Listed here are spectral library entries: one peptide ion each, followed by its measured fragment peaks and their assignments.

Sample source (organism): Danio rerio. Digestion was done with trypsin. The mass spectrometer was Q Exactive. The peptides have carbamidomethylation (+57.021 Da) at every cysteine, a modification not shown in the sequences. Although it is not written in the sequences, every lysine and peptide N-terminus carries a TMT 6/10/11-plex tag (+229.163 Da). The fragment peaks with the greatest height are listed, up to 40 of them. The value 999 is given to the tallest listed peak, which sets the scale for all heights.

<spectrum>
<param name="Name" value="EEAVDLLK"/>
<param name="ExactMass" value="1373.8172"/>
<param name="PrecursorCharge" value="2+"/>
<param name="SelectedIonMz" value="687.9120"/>
<masses>110.072 136.076 141.102 169.097 175.119 175.156 188.160 230.170 248.181 266.149 331.218 359.213 376.276 433.297 460.260 488.255 489.360 529.318 531.298 546.380 556.366 559.293 602.443 630.368 658.361 661.408 717.471 732.445 733.447 773.388 816.543 886.471 887.563 896.510 967.552 999.554 1016.624 1217.700 1218.698 1220.709</masses>
<heights>233 135 85 157 63 104 113 999 85 79 185 219 560 184 141 379 190 78 78 165 98 315 339 72 194 108 119 96 127 846 65 222 72 85 70 108 65 197 230 162</heights>
<assignment>"" "" "" "" "" "" "" "cleaved tag" "" "" "a1" "b1" "y1" "" "a2" "b2" "y2" "" "a3" "" "" "b3" "y3" "a4" "b4" "" "y4" "" "" "b5" "y5" "b6" "" "" "" "b7" "y7" "" "" ""</assignment>
</spectrum>
ID confidence: high

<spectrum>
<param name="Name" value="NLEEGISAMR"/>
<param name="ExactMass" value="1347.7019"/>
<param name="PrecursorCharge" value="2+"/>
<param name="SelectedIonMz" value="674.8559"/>
<masses>100.097 102.056 104.053 110.072 112.087 116.071 120.081 136.076 158.093 174.070 175.119 175.156 186.153 188.160 230.170 248.181 289.133 301.208 316.218 331.219 343.254 344.213 376.276 414.291 429.304 457.298 586.339 615.366 634.333 715.384 763.379 772.404 857.492 885.487 892.419 954.510 972.521 1005.501 1174.563 1191.585</masses>
<heights>61 65 78 435 75 70 79 63 122 63 442 116 75 107 999 93 105 72 98 55 57 273 231 59 81 153 244 321 201 202 157 464 66 114 102 97 95 77 103 361</heights>
<assignment>"" "imm(E)" "imm(M)" "" "imm(R-NH3)" "" "" "" "y1-NH3" "" "y1" "" "" "" "cleaved tag" "" "y2-NH3" "" "a1" "" "" "b1" "" "" "a2" "b2" "b3" "" "y6" "b4" "y7" "b5" "a6" "b6" "y8" "b7-H2O" "b7" "y9" "" ""</assignment>
</spectrum>
ID confidence: high

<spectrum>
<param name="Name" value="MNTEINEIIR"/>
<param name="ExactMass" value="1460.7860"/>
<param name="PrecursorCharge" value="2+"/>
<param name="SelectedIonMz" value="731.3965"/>
<masses>102.056 110.072 116.071 120.081 136.076 158.093 173.150 175.119 175.157 186.153 188.160 230.170 244.093 248.181 273.213 301.208 301.243 317.202 331.218 359.213 361.210 376.276 388.240 433.297 464.767 473.329 501.324 521.807 600.394 705.344 757.458 818.428 927.513 932.471 1033.520 1061.515 1289.648 1304.666 1305.671 1307.674</masses>
<heights>51 100 38 37 88 47 94 283 45 37 48 999 33 105 32 38 90 50 35 33 92 289 214 32 33 38 244 33 116 251 133 143 35 113 44 126 37 168 178 159</heights>
<assignment>"imm(E)" "" "" "" "" "y1-NH3" "" "y1" "" "" "" "cleaved tag" "" "" "" "" "" "" "" "" "b1" "" "" "" "" "" "" "" "" "b4" "y6" "b5" "" "b6" "a7" "b7" "" "" "" ""</assignment>
</spectrum>
ID confidence: high